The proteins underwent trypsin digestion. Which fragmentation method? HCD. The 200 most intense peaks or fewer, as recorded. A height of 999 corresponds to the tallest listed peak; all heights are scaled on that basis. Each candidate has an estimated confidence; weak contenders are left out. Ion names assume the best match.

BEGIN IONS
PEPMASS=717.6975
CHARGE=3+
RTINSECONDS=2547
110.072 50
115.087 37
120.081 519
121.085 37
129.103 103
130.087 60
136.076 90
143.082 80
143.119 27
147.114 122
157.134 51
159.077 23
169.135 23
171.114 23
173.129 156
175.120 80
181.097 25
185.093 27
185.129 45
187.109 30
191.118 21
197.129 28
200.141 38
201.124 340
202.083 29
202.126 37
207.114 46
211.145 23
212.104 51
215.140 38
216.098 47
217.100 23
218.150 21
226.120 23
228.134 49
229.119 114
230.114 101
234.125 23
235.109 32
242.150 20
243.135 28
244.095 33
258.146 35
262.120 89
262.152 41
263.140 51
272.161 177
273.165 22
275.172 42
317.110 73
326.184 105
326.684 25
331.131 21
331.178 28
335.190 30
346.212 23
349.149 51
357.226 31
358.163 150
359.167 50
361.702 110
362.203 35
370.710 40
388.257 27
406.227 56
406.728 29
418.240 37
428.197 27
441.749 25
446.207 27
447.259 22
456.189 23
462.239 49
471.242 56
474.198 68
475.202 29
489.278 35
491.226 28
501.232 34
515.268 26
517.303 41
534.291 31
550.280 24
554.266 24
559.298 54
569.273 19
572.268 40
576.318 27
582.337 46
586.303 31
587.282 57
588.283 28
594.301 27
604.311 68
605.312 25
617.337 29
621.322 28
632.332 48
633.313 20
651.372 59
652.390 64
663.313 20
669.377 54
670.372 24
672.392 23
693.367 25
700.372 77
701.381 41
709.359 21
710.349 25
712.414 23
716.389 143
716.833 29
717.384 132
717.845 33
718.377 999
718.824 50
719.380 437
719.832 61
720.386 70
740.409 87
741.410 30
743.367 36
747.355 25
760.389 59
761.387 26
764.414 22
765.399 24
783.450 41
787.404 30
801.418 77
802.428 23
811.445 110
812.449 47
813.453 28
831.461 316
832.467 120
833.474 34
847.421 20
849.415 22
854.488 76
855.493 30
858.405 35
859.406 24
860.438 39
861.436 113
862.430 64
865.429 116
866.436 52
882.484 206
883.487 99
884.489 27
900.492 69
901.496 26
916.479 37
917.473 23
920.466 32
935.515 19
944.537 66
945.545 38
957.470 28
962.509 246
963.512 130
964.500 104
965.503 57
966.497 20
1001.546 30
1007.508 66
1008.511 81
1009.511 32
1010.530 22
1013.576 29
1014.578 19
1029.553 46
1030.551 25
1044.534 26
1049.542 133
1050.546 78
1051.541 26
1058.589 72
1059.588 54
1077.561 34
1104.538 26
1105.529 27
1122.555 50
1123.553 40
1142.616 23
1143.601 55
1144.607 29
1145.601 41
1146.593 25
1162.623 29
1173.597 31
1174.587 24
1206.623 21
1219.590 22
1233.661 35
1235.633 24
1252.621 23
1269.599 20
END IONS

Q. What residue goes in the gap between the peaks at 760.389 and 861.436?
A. Peak-to-peak difference 101.047; matches threonine (T), residue mass 101.048.

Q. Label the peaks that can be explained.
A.
y1: 147.114
y2: 275.172
y3: 388.257
y4: 517.303
y5: 632.332
y6: 760.389
y7: 861.436
y8: 1008.511
y9: 1122.555
y15++: 849.415
b3: 357.226
b5: 582.337
b6: 669.377
b6++: 335.190
b7: 740.409
b7++: 370.710
b8: 811.445
b8++: 406.227
b9: 882.484
b9++: 441.749
b10: 1029.553
b11: 1143.601
y1-H2O: 129.103
y1-NH3: 130.087
y2-NH3: 258.146
y6-NH3: 743.367
y9-H2O: 1104.538
y9-NH3: 1105.529
b6-H2O++: 326.184
b7-H2O++: 361.702
a7: 712.414
a8: 783.450
a9: 854.488
internal-DEL: 358.163
Imm-F: 120.081
Imm-F iso1: 121.085
b6-H2O++ iso1: 326.684
internal-DEL iso1: 359.167
b7-H2O++ iso1: 362.203
b8++ iso1: 406.728
b7 iso1: 741.410
y6 iso1: 761.387
b8 iso1: 812.449
b8 iso2: 813.453
a9 iso1: 855.493
b9 iso1: 883.487
b9 iso2: 884.489
y8 iso1: 1009.511
b10 iso1: 1030.551
y9 iso1: 1123.553
b11 iso1: 1144.607
b11 iso2: 1145.601

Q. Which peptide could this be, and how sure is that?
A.
  RLSPQSAAAFNFTQDELQK 0.99
Probable co-eluting peptide: AASFNIIPSSTGAAK [z=2] - b2 143.082, y2 218.150, b3 230.114, y4 346.212, y5 447.259, b5 491.226, y6 534.291, b6 604.311, y7 621.322, y8 718.377, y9 831.461, y11 1058.589